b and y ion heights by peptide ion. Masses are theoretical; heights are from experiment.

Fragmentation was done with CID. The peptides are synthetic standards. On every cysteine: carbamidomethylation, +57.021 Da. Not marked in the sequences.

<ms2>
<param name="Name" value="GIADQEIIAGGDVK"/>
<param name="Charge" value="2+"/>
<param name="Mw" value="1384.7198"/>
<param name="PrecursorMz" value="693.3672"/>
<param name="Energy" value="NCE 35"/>
<m_z>546.29 659.37 475.25 772.46 840.45 911.48 901.50 727.36 608.31 1144.58 1215.62 614.28 1029.56 418.23 1140.55 968.50 1239.62 246.18 485.24 357.18 361.21 1025.53 572.80 242.15 515.28 664.86</m_z>
<intensity>1000 840 790 530 460 440 420 330 300 230 210 190 190 120 120 110 110 100 90 70 60 60 50 40 30 20</intensity>
<assignment>"y6" "y7" "y5" "y8" "b8" "b9" "y9" "b7" "y12 2+" "y11" "y12" "b6" "y10" "y4" "b12" "b10" "b13" "y2" "b5" "b4" "y3" "b11" "y11 2+" "b3" "y10 2+" "y13 2+"</assignment>
</ms2>

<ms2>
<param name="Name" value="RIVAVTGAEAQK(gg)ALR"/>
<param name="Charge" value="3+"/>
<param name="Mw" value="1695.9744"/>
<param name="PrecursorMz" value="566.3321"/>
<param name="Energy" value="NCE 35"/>
<m_z>529.29 539.37 548.81 359.24 400.74 601.38 729.44 288.20 800.47 705.40 897.52 697.44 768.47 669.88 664.87 761.94 384.74 449.26 640.41 440.30 175.12 484.78 500.78 629.35 349.22 770.94 968.55 365.22 369.26 714.40 1096.61 465.26 929.52 579.81 185.13 301.19 1000.55 270.19 320.71 1057.57</m_z>
<intensity>1000 830 720 590 570 570 560 500 500 410 410 400 390 320 280 280 260 250 240 220 200 160 160 140 130 120 120 110 110 110 110 100 90 70 60 40 40 30 30 20</intensity>
<assignment>"y9 2+" "b5" "b11 2+" "y3" "y6 2+" "y4" "y5" "y2" "y6" "b13 2+" "b9" "b7" "b8" "b12 2+" "y12 2+" "b14 2+" "b8 2+" "b9 2+" "b6" "b4" "y1" "b10 2+" "y8 2+" "y11 2+" "b7 2+" "y14 2+" "b10" "y5 2+" "b3" "y13 2+" "b11" "y7 2+" "y7" "y10 2+" "b3 2+" "y4 2+" "y8" "b2" "b6 2+" "y9"</assignment>
</ms2>

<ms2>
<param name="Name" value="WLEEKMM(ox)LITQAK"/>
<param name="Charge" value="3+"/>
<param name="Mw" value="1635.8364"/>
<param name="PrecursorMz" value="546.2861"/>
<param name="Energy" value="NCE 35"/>
<m_z>669.34 560.34 540.30 539.26 447.26 725.89 482.72 300.17 604.82 673.42 646.32 410.73 595.80 429.21 346.21 710.35 337.22 476.25 558.26 686.35 964.43 280.67 218.15 745.87 817.39 820.46 1077.51 951.50</m_z>
<intensity>1000 610 480 290 270 270 230 150 130 120 110 90 80 70 60 50 40 40 40 40 40 30 20 20 20 20 20 10</intensity>
<assignment>"y11 2+" "y5" "y9 2+" "b8 2+" "y4" "y12 2+" "b7 2+" "b2" "y10 2+" "y6" "b10 2+" "y7 2+" "b9 2+" "b3" "y3" "b11 2+" "y6 2+" "y8 2+" "b4" "b5" "b7" "y5 2+" "y2" "b12 2+" "b6" "y7" "b8" "y8"</assignment>
</ms2>

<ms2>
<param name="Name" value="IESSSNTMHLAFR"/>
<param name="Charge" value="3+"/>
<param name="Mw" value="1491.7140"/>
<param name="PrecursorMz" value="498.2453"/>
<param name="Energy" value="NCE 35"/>
<m_z>625.80 690.32 243.13 582.28 538.77</m_z>
<intensity>1000 130 110 50 30</intensity>
<assignment>"y11 2+" "y12 2+" "b2" "y10 2+" "y9 2+"</assignment>
</ms2>

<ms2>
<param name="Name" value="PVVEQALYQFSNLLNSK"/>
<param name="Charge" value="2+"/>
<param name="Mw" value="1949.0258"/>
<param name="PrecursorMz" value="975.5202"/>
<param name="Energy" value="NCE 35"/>
<m_z>1213.62 1050.56 922.50 1326.71 775.43 900.48 737.42 1397.74 1175.61 1602.85 624.34 688.40 1028.54 1489.77 348.19 1525.80 461.27 553.30 574.36 1262.64 1654.84 425.24 1716.90 1376.68 607.31 877.46 1753.91 525.78 296.20 461.75 1803.93 926.99 699.37</m_z>
<intensity>1000 690 580 490 470 450 410 370 280 280 270 260 240 230 180 170 160 140 130 130 130 110 110 80 50 50 50 40 30 30 30 20 10</intensity>
<assignment>"y10" "y9" "y8" "y11" "y7" "b8" "b7" "y12" "b10" "b14" "b6" "y6" "b9" "b13" "y3" "y13" "y4" "b5" "y5" "b11" "y14" "b4" "b15" "b12" "y10 2+" "y15 2+" "y15" "y9 2+" "b3" "y8 2+" "b16" "y16 2+" "y12 2+"</assignment>
</ms2>

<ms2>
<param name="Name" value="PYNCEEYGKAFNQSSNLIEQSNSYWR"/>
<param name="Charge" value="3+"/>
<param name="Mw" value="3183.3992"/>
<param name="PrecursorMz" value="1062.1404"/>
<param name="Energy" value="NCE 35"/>
<m_z>1182.55 1069.47 940.43 1001.93 812.37 1462.65 1115.04 1196.57 793.28 945.39 956.35 725.34 1141.46 1295.64 1187.03 1359.57 1123.00 1261.09 1409.68 1583.74 611.29 1496.71 1212.50 1405.63 1325.61 664.24 524.26 801.34 1473.61 361.20 1013.37 1287.56 1601.67 375.17 1331.08 1505.65 913.43 1022.48 1086.53 1230.54 535.20 986.96 1412.61 792.38 856.41 737.31 844.85 888.37 1544.18 1688.70 1711.80 1825.85 470.72 571.23 648.32 680.29 705.34 748.86 1775.73 606.75 1889.78</m_z>
<intensity>1000 870 830 740 710 450 380 360 310 290 280 260 250 250 240 240 210 210 200 200 190 180 170 170 140 130 110 110 110 100 90 90 90 80 80 80 70 70 70 70 60 60 60 50 50 40 40 40 30 30 30 30 20 20 20 20 20 20 20 10 10</intensity>
<assignment>"y9" "y8" "y7" "b17 2+" "y6" "y24 2+" "y19 2+" "y20 2+" "b6" "b16 2+" "b7" "y5" "b9" "y10" "b20 2+" "b11" "b19 2+" "y21 2+" "y11" "y13" "y4" "y12" "b10" "y23 2+" "y22 2+" "b5" "y3" "b13 2+" "b12" "y2" "b8" "b22 2+" "b13" "b3" "b23 2+" "b25 2+" "y15 2+" "y17 2+" "y18 2+" "b21 2+" "b4" "y16 2+" "b24 2+" "y13 2+" "y14 2+" "b12 2+" "b14 2+" "b15 2+" "y25 2+" "b14" "y14" "y15" "y7 2+" "b9 2+" "y10 2+" "b11 2+" "y11 2+" "y12 2+" "b15" "b10 2+" "b16"</assignment>
</ms2>

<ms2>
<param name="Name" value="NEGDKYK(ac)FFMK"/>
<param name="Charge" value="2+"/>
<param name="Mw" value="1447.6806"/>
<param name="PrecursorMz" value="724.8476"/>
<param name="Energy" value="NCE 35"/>
<m_z>603.30 707.30 905.46 667.83 1205.60 572.29 1033.55 1302.58 742.40 1024.47 1171.54 425.22 416.14 877.41 517.28 278.15 1148.58 244.09 586.27 651.79 544.24 512.74 301.11 574.79 371.70 354.15 453.23</m_z>
<intensity>1000 900 760 670 520 430 400 340 310 280 280 230 150 140 130 120 120 100 90 90 70 50 40 40 30 20 10</intensity>
<assignment>"y9 2+" "b6" "y6" "y10 2+" "y9" "y4" "y7" "b10" "y5" "b8" "b9" "y3" "b4" "b7" "y7 2+" "y2" "y8" "b2" "b9 2+" "b10 2+" "b5" "b8 2+" "b3" "y8 2+" "y5 2+" "b6 2+" "y6 2+"</assignment>
</ms2>

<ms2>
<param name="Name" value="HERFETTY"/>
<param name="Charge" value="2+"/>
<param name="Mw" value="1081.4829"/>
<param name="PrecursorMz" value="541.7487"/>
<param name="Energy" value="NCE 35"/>
<m_z>451.21 400.69 945.43 699.32 816.39 513.22 283.13 800.37 570.28 901.42 182.08 350.16 267.11 423.21 384.18 285.64</m_z>
<intensity>1000 280 230 220 210 170 140 130 120 120 110 110 80 50 30 10</intensity>
<assignment>"b7 2+" "b6 2+" "y7" "b5" "y6" "y4" "y2" "b6" "b4" "b7" "y1" "b5 2+" "b2" "b3" "y3" "b4 2+"</assignment>
</ms2>

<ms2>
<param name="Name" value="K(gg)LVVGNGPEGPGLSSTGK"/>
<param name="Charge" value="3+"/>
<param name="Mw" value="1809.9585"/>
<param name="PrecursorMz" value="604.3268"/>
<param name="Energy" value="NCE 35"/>
<m_z>592.33 515.26 746.40 373.71 533.29 803.43 554.37 402.22 479.25 543.77 629.31 678.84 804.42 455.30 782.45 649.35 504.78 725.43 392.21 666.87 710.38 356.23 581.81 784.92 832.93 1008.55 1065.57 728.38 611.39 932.47 305.18 440.26 1029.52 204.13 466.74 753.90 296.67 325.18 363.22 610.33 879.50 228.15 240.13 306.20</m_z>
<intensity>1000 860 810 570 470 370 360 350 310 290 260 230 210 200 190 180 170 170 160 120 110 100 100 90 90 90 90 80 70 60 40 40 40 30 30 30 20 20 20 20 20 10 10 10</intensity>
<assignment>"y6" "y11 2+" "y8" "y8 2+" "b10 2+" "y9" "b4" "y9 2+" "y5" "y12 2+" "y14 2+" "y15 2+" "b16 2+" "b3" "b7" "y7" "b9 2+" "b6" "y4" "b13 2+" "b14 2+" "b2" "b11 2+" "y17 2+" "b17 2+" "b9" "b10" "y16 2+" "b5" "y10" "y3" "b8 2+" "y11" "y2" "y10 2+" "b15 2+" "y6 2+" "y7 2+" "b6 2+" "b12 2+" "b8" "b3 2+" "y5 2+" "b5 2+"</assignment>
</ms2>

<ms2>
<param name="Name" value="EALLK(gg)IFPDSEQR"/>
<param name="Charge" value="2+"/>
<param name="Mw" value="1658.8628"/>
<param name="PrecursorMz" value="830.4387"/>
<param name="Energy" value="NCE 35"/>
<m_z>731.33 878.40 991.48 929.55 782.48 673.86 669.39 519.25 1233.62 617.31 730.40 634.28 1141.63 314.17 765.92 303.18 427.26 1026.60 432.22 571.32 743.38 1357.70 1485.76 1346.71</m_z>
<intensity>1000 800 470 370 310 190 160 140 140 130 90 60 60 50 50 30 30 30 20 20 20 20 20 10</intensity>
<assignment>"y6" "y7" "y8" "b7" "b6" "y10 2+" "b5" "y4" "y9" "y9 2+" "y11 2+" "y5" "b9" "b3" "y12 2+" "y2" "b4" "b8" "y3" "b9 2+" "b12 2+" "b11" "b12" "y10"</assignment>
</ms2>

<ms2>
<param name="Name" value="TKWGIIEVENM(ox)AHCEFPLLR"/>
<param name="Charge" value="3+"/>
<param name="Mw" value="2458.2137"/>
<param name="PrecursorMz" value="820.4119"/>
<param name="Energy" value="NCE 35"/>
<m_z>1115.54 1022.50 937.45 880.91 645.41 993.99 699.42 702.33 586.33 763.38 934.48 1071.54 416.23 498.34 766.85 774.45 843.39 907.91 927.53 981.45 1056.57 1142.58 536.27</m_z>
<intensity>1000 325 288 162 75 75 62 62 50 50 50 50 38 38 38 38 38 38 25 25 25 25 12</intensity>
<assignment>"y18 2+" "y17 2+" "y15 2+" "y14 2+" "y5" "y16 2+" "b6" "y11 2+" "b5" "b13 2+" "y7" "y8" "b3" "y4" "y12 2+" "y6" "b14 2+" "b15 2+" "b8" "b16 2+" "b9" "y9" "y8 2+"</assignment>
</ms2>

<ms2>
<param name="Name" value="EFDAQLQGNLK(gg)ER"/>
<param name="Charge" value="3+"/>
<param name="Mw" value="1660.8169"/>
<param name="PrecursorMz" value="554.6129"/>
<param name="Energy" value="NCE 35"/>
<m_z>536.30 415.73 600.33 479.76 693.36 635.85 463.18 330.20 273.65 387.22 304.16 546.30 830.45 659.38</m_z>
<intensity>1000 520 490 380 270 150 130 70 50 50 40 20 20 10</intensity>
<assignment>"y8 2+" "y6 2+" "y9 2+" "y7 2+" "y11 2+" "y10 2+" "b4" "y4 2+" "y3 2+" "y5 2+" "y2" "y3" "y6" "y4"</assignment>
</ms2>